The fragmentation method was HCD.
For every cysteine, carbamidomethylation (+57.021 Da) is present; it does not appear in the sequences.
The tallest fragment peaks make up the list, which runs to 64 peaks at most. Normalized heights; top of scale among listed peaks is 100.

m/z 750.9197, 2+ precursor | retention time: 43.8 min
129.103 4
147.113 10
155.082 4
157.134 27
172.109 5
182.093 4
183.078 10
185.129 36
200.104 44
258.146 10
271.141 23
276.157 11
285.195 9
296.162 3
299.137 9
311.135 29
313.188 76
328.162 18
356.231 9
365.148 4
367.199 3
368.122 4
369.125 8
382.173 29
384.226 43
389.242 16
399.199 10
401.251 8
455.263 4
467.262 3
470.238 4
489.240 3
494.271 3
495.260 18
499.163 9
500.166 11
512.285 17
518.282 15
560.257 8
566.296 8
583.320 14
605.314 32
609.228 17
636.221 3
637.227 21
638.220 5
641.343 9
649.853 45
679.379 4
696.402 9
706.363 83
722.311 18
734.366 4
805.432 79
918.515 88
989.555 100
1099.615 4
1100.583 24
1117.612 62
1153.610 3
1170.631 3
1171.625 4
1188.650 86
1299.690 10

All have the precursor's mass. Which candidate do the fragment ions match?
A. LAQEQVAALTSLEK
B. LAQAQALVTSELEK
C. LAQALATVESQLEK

Answer: B
A count of matched b and y ions gives 6 for A, 17 for B and 8 for C.

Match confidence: 99%
Explained peaks:
147.11,y1
276.16,y2
389.24,y3
518.28,y4
605.31,y5
706.36,y6
805.43,y7
918.52,y8
989.56,y9
1117.61,y10
1188.65,y11
185.13,b2
313.19,b3
384.23,b4
512.29,b5
583.32,b6
696.40,b7
129.10,y1-H2O
258.15,y2-H2O
1100.58,y10-NH3
1170.63,y11-H2O
1171.63,y11-NH3
1299.69,y12-NH3
649.85,y12-H2O^2
296.16,b3-NH3
367.20,b4-NH3
494.27,b5-H2O
495.26,b5-NH3
566.30,b6-NH3
679.38,b7-NH3
157.13,a2
285.20,a3
356.23,a4
172.11,int(AQ-CO)
200.10,int(AQ)
271.14,int(AQA)
328.16,int(QAQ)
399.20,int(AQAQ)